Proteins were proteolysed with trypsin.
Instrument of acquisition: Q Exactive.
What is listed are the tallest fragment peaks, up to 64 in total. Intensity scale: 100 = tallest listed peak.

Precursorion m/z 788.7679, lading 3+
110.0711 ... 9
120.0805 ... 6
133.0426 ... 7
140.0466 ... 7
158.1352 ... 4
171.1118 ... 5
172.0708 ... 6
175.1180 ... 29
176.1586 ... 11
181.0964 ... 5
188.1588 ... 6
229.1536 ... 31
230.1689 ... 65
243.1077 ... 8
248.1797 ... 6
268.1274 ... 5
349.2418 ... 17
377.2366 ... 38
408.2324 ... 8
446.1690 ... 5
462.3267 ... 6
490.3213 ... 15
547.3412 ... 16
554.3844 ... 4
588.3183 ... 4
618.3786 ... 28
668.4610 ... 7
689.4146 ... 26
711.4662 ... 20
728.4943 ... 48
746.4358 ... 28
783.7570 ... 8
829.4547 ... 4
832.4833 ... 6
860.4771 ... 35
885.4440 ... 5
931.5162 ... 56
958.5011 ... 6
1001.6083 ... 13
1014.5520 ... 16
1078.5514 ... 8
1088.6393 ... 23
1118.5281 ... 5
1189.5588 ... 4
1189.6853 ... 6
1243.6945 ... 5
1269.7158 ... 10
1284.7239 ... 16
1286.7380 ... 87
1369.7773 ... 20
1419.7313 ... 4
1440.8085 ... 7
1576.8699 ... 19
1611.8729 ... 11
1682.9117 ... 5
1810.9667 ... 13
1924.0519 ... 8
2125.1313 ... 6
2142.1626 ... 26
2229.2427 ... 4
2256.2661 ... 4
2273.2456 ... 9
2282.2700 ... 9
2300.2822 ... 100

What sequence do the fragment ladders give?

The precursor's neutral mass is 2363.282 Da, given m/z 788.7679 and charge 3+.

Reading the y ions from the C-terminus, with water plus a proton (19.018) as the start:
y1 175.1180: +156.1002 = R
y 728.4943: +553.3763 = a stretch of undetermined residues
y 1001.6083: +273.1140 = a gap, perhaps C(+57.02) + L/I, or S + W
y 1088.6393: +87.0310 = S
y 1189.6853: +101.0460 = T
y 1286.7380: +97.0527 = P
Interval from the last y ion to the full peptide (MH+): 1077.55 = a stretch of undetermined residues

b-ion series, N-terminus onward, starting at 1.007 (a proton):
b1 377.2366: +376.2293 = F with the terminal +229.16
b2 490.3213: +113.0847 = L/I
b3 547.3412: +57.0199 = G
b4 618.3786: +71.0374 = A
b5 689.4146: +71.0360 = A
b6 746.4358: +57.0212 = G
b7 860.4771: +114.0413 = N
b8 931.5162: +71.0391 = A
b9 1078.5514: +147.0352 = M(+15.99)

That gives [TMT6plex]-FLGAAGNAM[Oxidation]PTS[gap 273.1140][gap 553.3763]R; these steps do not settle the rest. I and L are not distinguished.

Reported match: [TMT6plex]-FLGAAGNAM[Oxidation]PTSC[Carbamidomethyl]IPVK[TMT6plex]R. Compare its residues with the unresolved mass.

273.1140 Da is C[Carbamidomethyl]I, whose residues add up to 273.115.
553.3763 Da is PVK[TMT6plex], whose residues add up to 553.379.
Whole peptide: calculated 2363.286 Da, measured 2363.282.

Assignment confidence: high, 99%
Fragment ions:
120.08,imm F
133.04,imm C(cam)
171.11,internal LG
172.07,internal GN
175.12,y1
230.17,intact tag
243.11,internal AGN
349.24,a1
377.24,b1
446.17,internal PTSC[Carbamidomethyl]
462.33,a2
490.32,b2
547.34,b3
554.38,internal PVK[TMT6plex]
618.38,b4
689.41,b5
711.47,y4-17
728.49,y4
746.44,b6
832.48,a7
860.48,b7
931.52,b8
1001.61,y6
1014.55,b9-64
1078.55,b9
1088.64,y7
1189.69,y8
1269.72,y9-17
1286.74,y9
1369.78,y10-64
1440.81,y11-64
1611.87,y13-64
1682.91,y14-64
1810.97,y16-64
1924.05,y17-64